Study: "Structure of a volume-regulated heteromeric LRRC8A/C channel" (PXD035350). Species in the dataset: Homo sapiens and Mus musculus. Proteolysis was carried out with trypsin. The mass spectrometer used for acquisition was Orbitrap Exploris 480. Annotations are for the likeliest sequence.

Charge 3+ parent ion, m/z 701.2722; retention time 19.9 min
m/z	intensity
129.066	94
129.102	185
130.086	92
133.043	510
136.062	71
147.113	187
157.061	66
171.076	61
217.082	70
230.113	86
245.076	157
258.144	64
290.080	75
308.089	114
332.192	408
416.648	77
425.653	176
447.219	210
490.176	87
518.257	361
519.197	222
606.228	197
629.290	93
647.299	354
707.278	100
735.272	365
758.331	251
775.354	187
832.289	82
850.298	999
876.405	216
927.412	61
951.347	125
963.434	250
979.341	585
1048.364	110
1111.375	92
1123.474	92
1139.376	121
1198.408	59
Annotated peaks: 147.113 is y(1), 332.192 is y(3), 447.219 is y(4), 518.257 is y(5), 647.299 is y(6), 775.354 is y(7), 876.405 is y(8), 963.434 is y(9), 1123.474 is y(10), 519.197 is b(4), 606.228 is b(5), 735.272 is b(6), 850.298 is b(7), 425.653 is b(7)^2, 979.341 is b(8), 490.176 is b(8)^2, 1139.376 is b(9), 129.102 is y(1)-18, 130.086 is y(1)-17, 258.144 is y(2)-17, 629.290 is y(6)-18, 758.331 is y(7)-17, 832.289 is b(7)-18, 416.648 is b(7)-18^2, 133.043 is a(1), 707.278 is a(6), 951.347 is a(8), 1111.375 is a(9), 217.082 is internal SE, 230.113 is internal TQ, 245.076 is internal ED, 290.080 is internal EC(+57.02)
Proposed peptide: C(+57.02)RSDSEDEC(+57.02)STQEADGQK
Estimated probability: 99%
Calculated monoisotopic mass: 2100.7960 Da; Precursor mass error: -0.6 ppm; Matched intensity: 92%